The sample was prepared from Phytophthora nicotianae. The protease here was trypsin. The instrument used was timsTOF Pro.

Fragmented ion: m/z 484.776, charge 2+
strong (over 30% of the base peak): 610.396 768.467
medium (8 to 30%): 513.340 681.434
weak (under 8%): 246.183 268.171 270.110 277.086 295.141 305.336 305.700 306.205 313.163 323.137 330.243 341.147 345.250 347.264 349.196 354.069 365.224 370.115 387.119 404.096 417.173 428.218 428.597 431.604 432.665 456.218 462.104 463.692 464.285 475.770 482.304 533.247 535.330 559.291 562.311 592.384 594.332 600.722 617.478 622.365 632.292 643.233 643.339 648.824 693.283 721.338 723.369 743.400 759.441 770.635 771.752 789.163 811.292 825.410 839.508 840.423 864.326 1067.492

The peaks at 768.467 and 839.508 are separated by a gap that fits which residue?
The difference is 71.041, which corresponds to alanine (A), residue mass 71.037.

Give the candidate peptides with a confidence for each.
1. EASAPPAVVK	almost certain, 99%

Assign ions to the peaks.
246.183 y2 +VK | 345.250 y3 +V | 513.340 y5 +PA | 610.396 y6 +P | 305.700 y6^2 | 681.434 y7 +A | 768.467 y8 +S | 839.508 y9 +A | 456.218 b5 | 723.369 b8 +PAV | 270.110 b3-H2O | 341.147 b4-H2O | 428.218 a5 | 475.770 p-H2O^2

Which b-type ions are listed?
b5 and b8.

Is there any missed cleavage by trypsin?
No missed cleavages.

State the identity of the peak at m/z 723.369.
The ion at m/z 723.369 is b8, corresponding to the first 8 residues (EASAPPAV), charge 1+.

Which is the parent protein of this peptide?
60S ribosomal protein L7a (AM587_10014639, W2IJC0), residues 125 to 134; number of other genes with the same peptide: 1.